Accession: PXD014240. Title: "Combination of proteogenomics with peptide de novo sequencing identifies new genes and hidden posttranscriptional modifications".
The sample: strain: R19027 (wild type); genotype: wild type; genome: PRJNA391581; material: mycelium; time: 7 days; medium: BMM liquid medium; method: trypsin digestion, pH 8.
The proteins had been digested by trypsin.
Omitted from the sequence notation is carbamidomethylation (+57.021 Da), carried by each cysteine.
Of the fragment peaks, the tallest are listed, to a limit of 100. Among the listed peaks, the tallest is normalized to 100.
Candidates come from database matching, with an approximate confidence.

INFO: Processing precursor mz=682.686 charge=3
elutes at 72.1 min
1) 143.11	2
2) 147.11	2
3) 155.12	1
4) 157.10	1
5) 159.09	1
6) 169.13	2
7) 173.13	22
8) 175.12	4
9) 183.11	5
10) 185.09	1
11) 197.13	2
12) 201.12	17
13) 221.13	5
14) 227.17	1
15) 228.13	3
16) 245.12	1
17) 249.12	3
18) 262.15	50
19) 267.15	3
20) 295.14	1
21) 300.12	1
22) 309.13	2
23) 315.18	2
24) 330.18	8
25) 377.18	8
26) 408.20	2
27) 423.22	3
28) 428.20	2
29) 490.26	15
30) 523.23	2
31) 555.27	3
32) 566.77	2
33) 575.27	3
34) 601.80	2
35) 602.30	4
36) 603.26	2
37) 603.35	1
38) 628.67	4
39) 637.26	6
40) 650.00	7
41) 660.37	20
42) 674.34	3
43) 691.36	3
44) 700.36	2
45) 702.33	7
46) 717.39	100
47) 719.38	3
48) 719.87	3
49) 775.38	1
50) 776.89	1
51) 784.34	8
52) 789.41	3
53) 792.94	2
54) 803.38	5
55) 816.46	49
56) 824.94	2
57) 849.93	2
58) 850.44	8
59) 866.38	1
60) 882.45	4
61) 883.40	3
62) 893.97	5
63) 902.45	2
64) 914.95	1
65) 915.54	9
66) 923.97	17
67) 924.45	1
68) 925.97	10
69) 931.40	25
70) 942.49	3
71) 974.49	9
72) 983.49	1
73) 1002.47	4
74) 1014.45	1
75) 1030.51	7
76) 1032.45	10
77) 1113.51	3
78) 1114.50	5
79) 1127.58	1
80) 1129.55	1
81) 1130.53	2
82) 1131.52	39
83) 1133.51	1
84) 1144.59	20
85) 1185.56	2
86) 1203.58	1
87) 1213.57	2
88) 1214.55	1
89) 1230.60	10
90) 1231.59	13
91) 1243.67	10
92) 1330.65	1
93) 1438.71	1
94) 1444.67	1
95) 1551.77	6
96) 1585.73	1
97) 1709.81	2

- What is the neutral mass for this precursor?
  The m/z less the proton mass (1.00728), all multiplied by 3, is 2045.036 Da.

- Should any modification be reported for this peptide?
  Negative.

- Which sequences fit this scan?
  VTFFNGHVNDVVGGILDSR
P(correct): 0.99

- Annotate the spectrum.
  157.10 = internal-VG; 173.13 = a(2); 175.12 = y(1); 183.11 = b(2)-H2O; 201.12 = b(2); 221.13 = internal-TF-CO; 227.17 = internal-IL; 228.13 = internal-GGI; 245.12 = y(2)-NH3; 249.12 = internal-TF; 262.15 = y(2); 267.15 = internal-FF-CO; 295.14 = internal-FF; 309.13 = internal-NGH; 330.18 = b(3)-H2O; 377.18 = y(3); 408.20 = internal-NGHV; 490.26 = y(4); 603.35 = y(5); 660.37 = y(6); 700.36 = y(7)-NH3; 717.39 = y(7); 719.38 = y(14)++; 775.38 = a(7); 803.38 = b(7); 816.46 = y(8); 849.93 = y(16)++; 902.45 = b(8); 914.95 = y(17)-NH3++; 915.54 = y(9); 1113.51 = b(10)-H2O; 1114.50 = b(10)-NH3; 1127.58 = y(11)-NH3; 1131.52 = b(10); 1144.59 = y(11); 1213.57 = b(11)-NH3; 1230.60 = b(11); 1243.67 = y(12); 1551.77 = y(15)

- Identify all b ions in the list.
  b2, b7, b8, b10 and b11.

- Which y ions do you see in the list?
  y1, y2, y3, y4, y5, y6, y7, y8, y9, y11, y12, y14, y15 and y16.